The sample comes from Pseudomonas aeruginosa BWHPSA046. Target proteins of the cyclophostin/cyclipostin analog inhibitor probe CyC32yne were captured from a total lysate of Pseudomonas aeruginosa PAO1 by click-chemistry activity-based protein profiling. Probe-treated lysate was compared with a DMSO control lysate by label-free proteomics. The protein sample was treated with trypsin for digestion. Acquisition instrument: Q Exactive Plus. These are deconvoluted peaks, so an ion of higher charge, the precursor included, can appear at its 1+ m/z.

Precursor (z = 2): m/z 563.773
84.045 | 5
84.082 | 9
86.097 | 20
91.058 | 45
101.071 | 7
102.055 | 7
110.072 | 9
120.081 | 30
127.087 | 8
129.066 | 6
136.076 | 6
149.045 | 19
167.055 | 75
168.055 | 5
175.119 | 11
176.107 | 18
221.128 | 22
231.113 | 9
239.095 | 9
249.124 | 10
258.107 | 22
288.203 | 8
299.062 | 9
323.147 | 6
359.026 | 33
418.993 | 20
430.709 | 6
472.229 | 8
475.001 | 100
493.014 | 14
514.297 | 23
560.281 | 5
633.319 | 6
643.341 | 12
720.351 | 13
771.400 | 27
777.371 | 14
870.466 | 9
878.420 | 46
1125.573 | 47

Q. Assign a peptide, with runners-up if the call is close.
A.
1. FTTGSTELDR (confidence 0.99)

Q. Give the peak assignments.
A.
| m/z | ion |
|---|---|
| 84.045 | Imm-E-H2O |
| 86.097 | Imm-L/I |
| 102.055 | Imm-E |
| 120.081 | Imm-F |
| 175.119 | y1 |
| 221.128 | a2 |
| 231.113 | b2-H2O |
| 249.124 | b2 |
| 430.709 | y8-H2O²⁺ |
| 633.319 | y5 |
| 720.351 | y6 |
| 777.371 | y7 |
| 878.420 | y8 |

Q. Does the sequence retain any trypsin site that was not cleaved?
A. No site was missed.

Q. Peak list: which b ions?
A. b2.

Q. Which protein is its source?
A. DNA repair protein RadA (radA, P96963), residues 71 to 80.